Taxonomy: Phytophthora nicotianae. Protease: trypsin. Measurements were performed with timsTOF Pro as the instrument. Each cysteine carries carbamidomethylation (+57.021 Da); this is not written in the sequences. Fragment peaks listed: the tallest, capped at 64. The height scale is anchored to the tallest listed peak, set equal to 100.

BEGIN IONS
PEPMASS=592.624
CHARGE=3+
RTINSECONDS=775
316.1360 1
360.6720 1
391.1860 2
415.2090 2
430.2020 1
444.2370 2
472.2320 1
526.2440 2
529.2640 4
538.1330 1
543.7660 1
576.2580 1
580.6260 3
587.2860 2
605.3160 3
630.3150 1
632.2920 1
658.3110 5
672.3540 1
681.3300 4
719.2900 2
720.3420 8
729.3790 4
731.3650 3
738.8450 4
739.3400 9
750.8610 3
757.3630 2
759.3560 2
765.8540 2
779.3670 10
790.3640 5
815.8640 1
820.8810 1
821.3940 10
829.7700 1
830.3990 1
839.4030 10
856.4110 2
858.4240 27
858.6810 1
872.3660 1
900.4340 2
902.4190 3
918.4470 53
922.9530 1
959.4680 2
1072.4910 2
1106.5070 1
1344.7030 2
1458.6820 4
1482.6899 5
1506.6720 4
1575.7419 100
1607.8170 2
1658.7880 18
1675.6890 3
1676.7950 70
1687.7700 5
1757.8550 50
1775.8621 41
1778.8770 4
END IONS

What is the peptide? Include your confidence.
VTVDKEGQ[Deamidated]PTDTLDEK
Confidence: confident

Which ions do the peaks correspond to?
360.6720 y6++; 391.1860 y3; 605.3160 y5; 672.3540 b6; 681.3300 y12++; 720.3420 y6; 729.3790 b7; 738.8450 y13++; 750.8610 b14++; 779.3670 y14-H2O++; 821.3940 y7; 830.3990 y15-NH3++; 858.4240 b8; 900.4340 y8-H2O; 918.4470 y8; 1458.6820 y13-H2O; 1482.6899 b14-H2O; 1575.7419 y14; 1658.7880 y15-H2O; 1676.7950 y15; 1775.8621 precursor

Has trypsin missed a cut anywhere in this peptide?
1 in total, after K5.

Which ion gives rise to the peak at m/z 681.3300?
For m/z 681.3300, the assignment is y12++: the last 12 residues (KEGQPTDTLDEK), charge 2+.

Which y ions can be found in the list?
y3, y5, y6, y7, y8, y12, y13, y14 and y15.